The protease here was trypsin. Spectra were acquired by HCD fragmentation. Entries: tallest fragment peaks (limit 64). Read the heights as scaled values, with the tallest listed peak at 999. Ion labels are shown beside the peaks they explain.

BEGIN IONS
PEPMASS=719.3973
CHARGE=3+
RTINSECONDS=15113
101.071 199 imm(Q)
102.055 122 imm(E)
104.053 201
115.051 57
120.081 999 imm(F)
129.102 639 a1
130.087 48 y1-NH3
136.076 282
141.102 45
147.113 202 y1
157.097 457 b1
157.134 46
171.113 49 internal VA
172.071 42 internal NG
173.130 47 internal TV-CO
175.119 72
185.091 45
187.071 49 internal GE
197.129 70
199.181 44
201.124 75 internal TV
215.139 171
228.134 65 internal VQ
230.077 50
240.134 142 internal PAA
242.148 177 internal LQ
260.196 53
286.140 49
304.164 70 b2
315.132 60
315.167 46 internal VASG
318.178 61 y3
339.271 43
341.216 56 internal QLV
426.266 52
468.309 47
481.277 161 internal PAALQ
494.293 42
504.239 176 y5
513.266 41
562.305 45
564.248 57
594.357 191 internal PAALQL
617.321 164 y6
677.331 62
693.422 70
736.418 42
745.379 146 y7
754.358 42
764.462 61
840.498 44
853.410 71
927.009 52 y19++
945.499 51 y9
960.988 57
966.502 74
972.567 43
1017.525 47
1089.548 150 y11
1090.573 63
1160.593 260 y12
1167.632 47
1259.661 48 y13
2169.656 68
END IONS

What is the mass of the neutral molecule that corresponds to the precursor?
Evaluating 3 × (m/z − 1.00728) gives 2155.170 Da.

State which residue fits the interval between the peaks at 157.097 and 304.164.
Gap 147.067: phenylalanine (F), residue mass 147.068.

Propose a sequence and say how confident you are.
[Carbamyl]-IFPAALQLVASGTVQLGENGK
Reliability: secure

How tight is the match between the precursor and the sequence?
The error is +2.9 ppm, given a calculated m/z of 719.3952.

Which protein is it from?
Trifunctional purine biosynthetic protein adenosine-3 (GART, P22102), residues 983 to 1003.

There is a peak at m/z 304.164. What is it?
m/z 304.164: b2, the first 2 residues (IF), charge 1+.